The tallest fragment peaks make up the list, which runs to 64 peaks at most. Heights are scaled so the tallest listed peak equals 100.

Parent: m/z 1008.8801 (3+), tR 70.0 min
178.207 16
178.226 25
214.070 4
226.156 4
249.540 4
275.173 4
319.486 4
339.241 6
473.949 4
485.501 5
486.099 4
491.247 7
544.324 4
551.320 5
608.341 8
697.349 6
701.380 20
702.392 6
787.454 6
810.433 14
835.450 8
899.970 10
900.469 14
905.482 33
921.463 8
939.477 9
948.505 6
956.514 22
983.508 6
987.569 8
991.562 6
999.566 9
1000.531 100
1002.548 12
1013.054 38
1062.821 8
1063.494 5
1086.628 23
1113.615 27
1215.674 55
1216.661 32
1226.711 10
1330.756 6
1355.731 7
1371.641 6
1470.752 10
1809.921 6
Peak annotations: 226.156 = b2+; 275.173 = y2+; 339.241 = b3+; 491.247 = y4+; 551.320 = b5+; 608.341 = b11++; 697.349 = internal PK(gg)DEI; 701.380 = y6+; 787.454 = b7+; 810.433 = internal PK(gg)DEIL; 835.450 = b14++; 899.970 = b15++; 900.469 = b15++ M+1; 905.482 = y15++; 956.514 = b16++; 983.508 = y9-NH3+; 987.569 = b9+; 1000.531 = y9+; 1013.054 = b17++; 1086.628 = b10+; 1113.615 = y10+; 1215.674 = b11+; 1226.711 = y11+; 1355.731 = y12+; 1470.752 = y13+
Peptide matches:
1. KPLPDHVSIVEPK(gg)DEILPTTPISEQK, probability 0.99
Modifications: a diglycine remnant of ubiquitin on K13
Mass error: +0.2 ppm
Cleavages seen: 15 of 25
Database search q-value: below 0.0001
Protein match: Small ribosomal subunit protein uS3 (RPS3, P23396)
Position in protein: 202-227
Order taken from the database: K1-P2, P4-D5, H6-V7, S8-I9, P12-K13, P18-T20, P21-I22, S23-E24, Q25-K26

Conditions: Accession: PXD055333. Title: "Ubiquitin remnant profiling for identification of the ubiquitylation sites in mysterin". The biological source of the sample is Homo sapiens. Conditions of this sample: strain: HEK293T; material: cells; genotype: mysterin wild type overexpression; extract: K-ε-GG ubiquitin remnant peptide enrichment. Proteolytic enzyme: trypsin. The peptide ions were fragmented by HCD; the mass spectrometer was Orbitrap Fusion Lumos.